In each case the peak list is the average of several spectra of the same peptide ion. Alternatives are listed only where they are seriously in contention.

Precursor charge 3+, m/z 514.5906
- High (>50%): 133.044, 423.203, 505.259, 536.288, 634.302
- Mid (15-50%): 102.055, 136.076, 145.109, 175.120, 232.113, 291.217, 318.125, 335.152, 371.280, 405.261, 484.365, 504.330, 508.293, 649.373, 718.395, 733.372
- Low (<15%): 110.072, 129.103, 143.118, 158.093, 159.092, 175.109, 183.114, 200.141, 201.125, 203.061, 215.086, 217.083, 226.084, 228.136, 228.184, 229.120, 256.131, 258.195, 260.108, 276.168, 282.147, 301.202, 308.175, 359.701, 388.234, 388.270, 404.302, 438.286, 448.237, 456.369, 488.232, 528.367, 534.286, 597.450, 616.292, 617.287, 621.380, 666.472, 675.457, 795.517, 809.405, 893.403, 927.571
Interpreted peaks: 102.055 = E immonium; 133.044 = C(cam) immonium; 136.076 = Y immonium; 145.109 = tag ion; 158.093 = y1-NH3; 175.120 = y1; 201.125 = internal DL-CO; 229.120 = internal DL; 232.113 = internal C[Carbamidomethyl]V-CO; 260.108 = internal C[Carbamidomethyl]V; 308.175 = b1; 318.125 = y2-NH3; 335.152 = y2; 423.203 = b2; 448.237 = y3; 488.232 = y4-NH3; 505.259 = y4; 508.293 = a3; 536.288 = b3; 616.292 = y5-H2O; 617.287 = y5-H2O isotope; 621.380 = a4; 634.302 = y5; 649.373 = b4; 733.372 = y6; 809.405 = b5; 893.403 = y7
What it could be:
* [iTRAQ4plex]-YDLIC[Carbamidomethyl]VEGLC[Carbamidomethyl]R: 99%
Modified residues: an iTRAQ 4-plex tag on the N-terminus, carbamidomethylation on C5 and carbamidomethylation on C10
Formula: C63[13C]3H108N17[15N]O20S2
Explained intensity: 62%
Backbone bonds with an ion: 10 of 10

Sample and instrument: The sample was prepared from Plasmodium falciparum. Which fragmentation method? HCD.